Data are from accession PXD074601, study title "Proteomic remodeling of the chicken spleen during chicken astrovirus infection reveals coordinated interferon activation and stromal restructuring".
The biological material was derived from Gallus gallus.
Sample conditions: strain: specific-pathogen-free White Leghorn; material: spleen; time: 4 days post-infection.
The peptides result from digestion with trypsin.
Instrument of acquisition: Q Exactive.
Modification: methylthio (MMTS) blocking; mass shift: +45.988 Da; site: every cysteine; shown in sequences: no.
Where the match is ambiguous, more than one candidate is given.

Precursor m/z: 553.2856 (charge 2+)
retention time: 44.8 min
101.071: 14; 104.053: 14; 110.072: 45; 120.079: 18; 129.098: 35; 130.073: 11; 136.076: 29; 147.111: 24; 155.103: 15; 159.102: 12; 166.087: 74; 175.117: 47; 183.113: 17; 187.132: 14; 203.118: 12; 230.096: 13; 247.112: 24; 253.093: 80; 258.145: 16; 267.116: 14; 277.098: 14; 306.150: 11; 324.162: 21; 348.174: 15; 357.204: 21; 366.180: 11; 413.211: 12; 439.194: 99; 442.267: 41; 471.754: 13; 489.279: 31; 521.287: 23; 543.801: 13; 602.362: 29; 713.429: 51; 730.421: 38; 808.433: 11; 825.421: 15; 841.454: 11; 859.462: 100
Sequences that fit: {"VM[Oxidation]EQLSNLR": "99%"}
Mods: oxidation on M2
Molecular formula: C45H80N14O16S
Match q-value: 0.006
Organism: Gallus gallus
Ions assigned: {"immonium Q": 101.071, "immonium M": 104.053, "y(1)": 175.117, "b(2)-CH4SO": 183.113, "b(2)": 247.112, "y(6)-NH3^2+": 357.204, "y(4)": 489.279, "p-CH4SO^2+": 521.287, "y(5)": 602.362, "y(6)": 730.421, "y(7)-H2O": 841.454, "y(7)": 859.462}